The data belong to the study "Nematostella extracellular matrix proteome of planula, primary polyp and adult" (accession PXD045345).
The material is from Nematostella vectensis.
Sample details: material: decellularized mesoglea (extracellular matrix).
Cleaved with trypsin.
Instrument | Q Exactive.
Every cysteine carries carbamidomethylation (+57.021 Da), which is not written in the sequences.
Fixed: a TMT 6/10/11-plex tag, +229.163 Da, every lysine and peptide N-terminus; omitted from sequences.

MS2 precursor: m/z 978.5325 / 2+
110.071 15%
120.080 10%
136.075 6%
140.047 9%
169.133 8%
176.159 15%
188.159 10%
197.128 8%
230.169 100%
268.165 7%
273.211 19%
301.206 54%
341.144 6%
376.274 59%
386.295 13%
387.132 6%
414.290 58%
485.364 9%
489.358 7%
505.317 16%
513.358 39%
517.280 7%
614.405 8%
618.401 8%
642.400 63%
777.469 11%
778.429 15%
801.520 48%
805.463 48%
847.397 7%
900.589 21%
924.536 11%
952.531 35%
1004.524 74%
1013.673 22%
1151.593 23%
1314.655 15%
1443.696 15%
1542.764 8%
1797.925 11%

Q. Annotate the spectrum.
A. [(230.17, "whole tag"), (1004.52, "y6"), (642.40, "b4"), (376.27, "y1"), (414.29, "b2"), (301.21, "b1"), (805.46, "b5"), (513.36, "b3"), (952.53, "b6"), (1151.59, "y7"), (273.21, "a1"), (505.32, "y2"), (778.43, "y4"), (1314.66, "y8"), (1443.70, "y9"), (386.30, "a2"), (924.54, "a6"), (777.47, "a5"), (120.08, "imm(F)"), (485.36, "a3"), (1542.76, "y10"), (614.41, "a4"), (618.40, "y3"), (387.13, "internal PEC"), (136.08, "imm(Y)")]

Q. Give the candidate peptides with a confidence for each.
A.
1. ALVEYFPECLEK	confident